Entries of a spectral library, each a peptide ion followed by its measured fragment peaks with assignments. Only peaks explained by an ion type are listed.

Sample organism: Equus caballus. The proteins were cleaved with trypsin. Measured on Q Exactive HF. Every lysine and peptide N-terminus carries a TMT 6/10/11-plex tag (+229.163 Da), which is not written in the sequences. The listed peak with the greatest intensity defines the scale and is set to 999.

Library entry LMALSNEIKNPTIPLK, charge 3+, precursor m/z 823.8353
(230.170 955) <whole tag>
(315.259 160) <a1>
(343.254 284) <b1>
(376.275 407) <y1>
(446.299 39) <a2>
(472.308 35) <int. KN>
(474.294 227) <b2>
(489.359 63) <y2>
(517.336 32) <a3>
(545.332 250) <b3>
(586.412 999) <y3>
(658.415 142) <b4>
(684.952 45) <y8^2>
(699.496 108) <y4>
(729.941 130) <b9^2>
(745.448 81) <b5>
(786.962 213) <b10^2>
(800.542 33) <y5>
(859.491 70) <b6>
(877.008 53) <b12-18^2>
(886.012 106) <b12^2>
(897.596 198) <y6>
(942.553 31) <b13^2>
(960.537 48) <a7>
(988.533 180) <b7>
(1011.639 40) <y7>
(1101.617 88) <b8>
Confidence: confident, 99%

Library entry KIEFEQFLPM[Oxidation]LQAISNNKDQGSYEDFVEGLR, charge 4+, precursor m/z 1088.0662
(120.081 128) <F immonium>
(158.092 39) <y1-17>
(175.119 217) <y1>
(230.170 339) <whole tag>
(245.095 186) <int. PM[Oxidation]>
(345.224 138) <y3>
(358.179 66) <int. LPM[Oxidation]>
(415.281 135) <b3^2>
(486.238 38) <int. PM[Oxidation]LQ>
(488.815 56) <b4^2>
(553.336 282) <b5^2>
(587.427 54) <b1>
(617.365 999) <b6^2>
(690.899 558) <b7^2>
(720.403 221) <y6>
(747.442 190) <b8^2>
(829.554 43) <b3>
(835.430 40) <y7>
(1094.028 92) <y17^2>
(1105.666 78) <b5>
(1150.570 54) <y18^2>
(1186.089 70) <y19^2>
(1233.724 90) <b6>
(1241.608 35) <y20-17^2>
(1271.589 35) <y11>
(1306.661 35) <y21^2>
(1380.793 71) <b7>
(1399.650 53) <y12>
(1493.877 65) <b8>
Confidence: confident, 99%

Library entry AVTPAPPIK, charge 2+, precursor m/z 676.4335
(141.102 21) <int. PA-28>
(169.097 41) <int. PA>
(230.170 746) <whole tag>
(270.145 18) <int. TPA>
(273.212 172) <a1>
(301.207 458) <b1>
(308.197 46) <int. PPI>
(342.236 87) <y4^2>
(372.280 151) <a2>
(376.275 393) <y1>
(400.275 432) <b2>
(471.349 20) <y2-18>
(473.328 78) <a3>
(483.313 57) <b3-18>
(489.360 49) <y2>
(501.323 364) <b3>
(580.366 27) <b4-18>
(586.412 244) <y3>
(641.418 98) <a5>
(665.455 23) <y4-18>
(669.413 233) <b5>
(683.465 999) <y4>
(754.502 65) <y5>
(851.555 152) <y6>
(952.603 53) <y7>
Confidence: confident, 99%

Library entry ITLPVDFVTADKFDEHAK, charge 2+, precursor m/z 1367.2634
(169.133 26) <int. PV-28>
(197.128 15) <int. PV>
(230.170 999) <whole tag>
(312.155 69) <int. PVD>
(315.259 333) <a1>
(343.254 524) <b1>
(376.275 184) <y1>
(416.306 85) <a2>
(426.291 165) <b2-18>
(444.301 956) <b2>
(447.312 182) <y2>
(459.223 30) <int. PVDF>
(529.391 216) <a3>
(539.375 157) <b3-18>
(557.385 486) <b3>
(584.371 159) <y3>
(620.359 48) <int. DKF>
(654.438 39) <b4>
(695.403 54) <y4-18>
(713.413 189) <y4>
(725.512 27) <a5>
(749.402 17) <int. KFDE>
(753.506 44) <b5>
(810.440 16) <y10^2>
(828.440 47) <y5>
(868.533 209) <b6>
(933.510 31) <y12^2>
(975.509 47) <y6>
(1011.072 24) <b14^2>
(1015.602 48) <b7>
(1089.084 40) <y15^2>
(1114.670 27) <b8>
(1332.767 108) <y7>
(1401.784 27) <b11>
(1447.797 23) <y8>
(1518.832 19) <y9>
(1619.879 36) <y10>
(1866.018 39) <y12>
(2177.168 47) <y15>
Confidence: confident, 99%